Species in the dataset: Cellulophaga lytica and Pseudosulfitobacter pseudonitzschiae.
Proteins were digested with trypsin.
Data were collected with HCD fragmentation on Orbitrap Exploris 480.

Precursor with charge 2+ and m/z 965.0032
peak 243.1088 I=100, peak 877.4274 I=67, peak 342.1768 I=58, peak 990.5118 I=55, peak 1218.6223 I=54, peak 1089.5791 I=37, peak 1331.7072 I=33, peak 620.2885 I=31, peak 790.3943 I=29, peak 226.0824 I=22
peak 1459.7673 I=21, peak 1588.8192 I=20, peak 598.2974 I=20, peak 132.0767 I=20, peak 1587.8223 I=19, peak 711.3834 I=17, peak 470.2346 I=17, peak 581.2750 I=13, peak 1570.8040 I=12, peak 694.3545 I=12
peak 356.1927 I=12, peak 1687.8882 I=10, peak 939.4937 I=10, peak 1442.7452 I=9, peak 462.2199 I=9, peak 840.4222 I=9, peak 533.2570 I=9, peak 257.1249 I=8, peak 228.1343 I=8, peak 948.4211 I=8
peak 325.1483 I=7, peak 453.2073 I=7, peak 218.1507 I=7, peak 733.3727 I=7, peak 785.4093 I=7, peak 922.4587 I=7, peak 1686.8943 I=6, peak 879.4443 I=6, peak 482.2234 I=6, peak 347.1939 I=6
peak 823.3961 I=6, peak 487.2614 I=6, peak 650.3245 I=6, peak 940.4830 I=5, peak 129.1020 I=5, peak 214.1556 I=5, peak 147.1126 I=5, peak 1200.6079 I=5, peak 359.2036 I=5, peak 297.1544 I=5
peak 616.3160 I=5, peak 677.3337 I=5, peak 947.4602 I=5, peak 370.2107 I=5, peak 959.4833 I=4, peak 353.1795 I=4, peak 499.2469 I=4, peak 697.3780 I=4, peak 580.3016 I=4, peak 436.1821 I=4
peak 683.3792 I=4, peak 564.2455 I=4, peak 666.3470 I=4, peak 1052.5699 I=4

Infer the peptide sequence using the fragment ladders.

In neutral form, the 2+ precursor at m/z 965.0032 has a mass of 1927.992 Da.

The y series is read from the C-terminus and starts from water plus a proton (19.018):
y1 147.1126: +128.0948 = K
y2 218.1507: +71.0381 = A
y3 347.1939: +129.0432 = E
y4 462.2199: +115.0260 = D
y5 533.2570: +71.0371 = A
y6 620.2885: +87.0315 = S
y7 733.3727: +113.0842 = L/I
y8 790.3943: +57.0216 = G
y9 877.4274: +87.0331 = S
y10 990.5118: +113.0844 = L/I
y11 1089.5791: +99.0673 = V
y12 1218.6223: +129.0432 = E
y13 1331.7072: +113.0849 = L/I
y14 1459.7673: +128.0601 = Q
y15 1587.8223: +128.0550 = Q
y16 1686.8943: +99.0720 = V
From: last y ion; to: whole peptide (MH+); difference: 242.10 = maybe N + Q; order not shown

b series from the N-terminal end, starting value H+ (1.007):
b2 243.1088: +242.1015 = maybe N + Q; order not shown
b3 342.1768: +99.0680 = V
b4 470.2346: +128.0578 = Q
b5 598.2974: +128.0628 = Q
b6 711.3834: +113.0860 = L/I
b7 840.4222: +129.0388 = E
b8 939.4937: +99.0715 = V
b9 1052.5699: +113.0762 = L/I

Combined: [gap 242.1015]VQQLEVLSGLSADEAK. These steps give only the mass of each gap. L stands for leucine or isoleucine, which have the same mass.

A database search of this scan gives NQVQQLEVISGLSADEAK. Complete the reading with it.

NQ accounts for the 242.1015 gap (calc. 242.102).
The peptide's calculated mass is 1927.985 Da.

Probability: 99%
Fragment annotation:
- 129.1020: y(1)-H2O
- 147.1126: y(1)
- 218.1507: y(2)
- 226.0824: b(2)-NH3
- 228.1343: int(QV)
- 243.1088: b(2)
- 257.1249: int(QQ)
- 325.1483: b(3)-NH3
- 342.1768: b(3)
- 347.1939: y(3)
- 356.1927: int(QVQ)
- 370.2107: int(QQL)
- 453.2073: b(4)-NH3
- 462.2199: y(4)
- 470.2346: b(4)
- 533.2570: y(5)
- 598.2974: b(5)
- 620.2885: y(6)
- 683.3792: a(6)
- 694.3545: b(6)-NH3
- 711.3834: b(6)
- 733.3727: y(7)
- 785.4093: y(15)-H2O++
- 790.3943: y(8)
- 823.3961: b(7)-NH3
- 840.4222: b(7)
- 877.4274: y(9)
- 922.4587: b(8)-NH3
- 939.4937: b(8)
- 990.5118: y(10)
- 1052.5699: b(9)
- 1089.5791: y(11)
- 1200.6079: y(12)-H2O
- 1218.6223: y(12)
- 1331.7072: y(13)
- 1442.7452: y(14)-NH3
- 1459.7673: y(14)
- 1570.8040: y(15)-NH3
- 1587.8223: y(15)
- 1588.8192: y(15) 13C
- 1686.8943: y(16)
- 1687.8882: y(16) 13C